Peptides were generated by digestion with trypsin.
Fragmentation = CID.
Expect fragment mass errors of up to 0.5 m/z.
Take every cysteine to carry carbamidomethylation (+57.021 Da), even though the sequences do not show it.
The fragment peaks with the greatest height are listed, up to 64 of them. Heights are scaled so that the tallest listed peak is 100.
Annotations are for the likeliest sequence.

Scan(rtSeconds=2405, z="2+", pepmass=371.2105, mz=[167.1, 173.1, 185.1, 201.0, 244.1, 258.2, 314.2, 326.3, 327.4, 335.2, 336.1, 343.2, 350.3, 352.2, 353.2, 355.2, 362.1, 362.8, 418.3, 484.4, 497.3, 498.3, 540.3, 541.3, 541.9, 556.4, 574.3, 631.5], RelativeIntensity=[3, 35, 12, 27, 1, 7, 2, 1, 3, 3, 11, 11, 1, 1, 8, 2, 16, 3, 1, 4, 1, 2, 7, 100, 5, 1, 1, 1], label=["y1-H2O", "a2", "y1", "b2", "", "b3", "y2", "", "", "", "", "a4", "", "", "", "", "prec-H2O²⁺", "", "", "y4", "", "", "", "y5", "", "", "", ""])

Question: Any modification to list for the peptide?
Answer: Yes. Modification list: a heavy SILAC label on R7.

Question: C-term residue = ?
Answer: It is arginine (R).

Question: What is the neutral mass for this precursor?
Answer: First m/z − 1.00728, then × 2: 740.406 Da.

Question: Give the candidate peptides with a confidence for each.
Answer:
1. SLGLGER(+10) 0.99